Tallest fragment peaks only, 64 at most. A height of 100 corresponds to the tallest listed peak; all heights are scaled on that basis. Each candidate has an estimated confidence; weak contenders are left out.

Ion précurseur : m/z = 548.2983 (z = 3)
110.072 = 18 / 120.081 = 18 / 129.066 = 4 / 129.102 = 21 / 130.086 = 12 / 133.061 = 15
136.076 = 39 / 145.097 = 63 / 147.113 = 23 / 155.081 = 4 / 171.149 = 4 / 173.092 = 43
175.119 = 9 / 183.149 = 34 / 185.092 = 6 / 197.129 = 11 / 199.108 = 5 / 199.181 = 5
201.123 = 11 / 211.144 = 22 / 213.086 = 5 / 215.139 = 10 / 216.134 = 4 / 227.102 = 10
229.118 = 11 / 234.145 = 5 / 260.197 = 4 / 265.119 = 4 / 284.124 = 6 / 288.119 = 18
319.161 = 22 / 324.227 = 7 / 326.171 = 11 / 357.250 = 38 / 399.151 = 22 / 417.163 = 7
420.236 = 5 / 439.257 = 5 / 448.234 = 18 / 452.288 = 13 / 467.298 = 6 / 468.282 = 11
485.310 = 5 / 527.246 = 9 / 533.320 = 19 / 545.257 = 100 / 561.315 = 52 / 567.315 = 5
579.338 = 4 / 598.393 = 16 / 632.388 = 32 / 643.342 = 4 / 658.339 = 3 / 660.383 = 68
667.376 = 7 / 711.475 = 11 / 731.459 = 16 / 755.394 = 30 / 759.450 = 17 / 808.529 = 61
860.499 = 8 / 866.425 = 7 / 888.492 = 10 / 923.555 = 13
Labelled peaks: 120.081 Imm-F, 129.102 y1-H2O, 130.086 y1-NH3, 147.113 y1, 284.124 PEG internal, 319.161 y3, 326.171 VEP internal, 399.151 PEGD internal, 420.236 a4, 439.257 VEPI internal, 448.234 b4, 527.246 y5-H2O, 533.320 a5, 545.257 y5, 561.315 b5, 632.388 a6, 658.339 y6, 660.383 b6, 731.459 a7, 755.394 y7, 759.450 b7, 860.499 a8, 866.425 y8-H2O, 888.492 b8
Call: RGSFIVVEPIPEGDK
Estimated confidence: high, 99%
PTMs: none
Molecular formula: C74H119N19O23
Error: +0.3 ppm
Share of listed intensity explained: 48%
Measured neutral mass: 1641.873 Da

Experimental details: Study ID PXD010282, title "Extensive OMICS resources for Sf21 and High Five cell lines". The study covers Spodoptera frugiperda and Trichoplusia ni. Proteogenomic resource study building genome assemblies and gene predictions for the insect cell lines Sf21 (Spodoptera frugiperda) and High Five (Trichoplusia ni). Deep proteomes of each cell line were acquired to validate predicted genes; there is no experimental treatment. Conditions of this sample: strain: Sf21; material: cells; extract: tryptic peptides, high pH reversed-phase prefractionated; method: MaxQuant Andromeda peak list, HCD FTMS. Digestion: trypsin. The software merged each recognised isotope cluster into one peak at charge 1.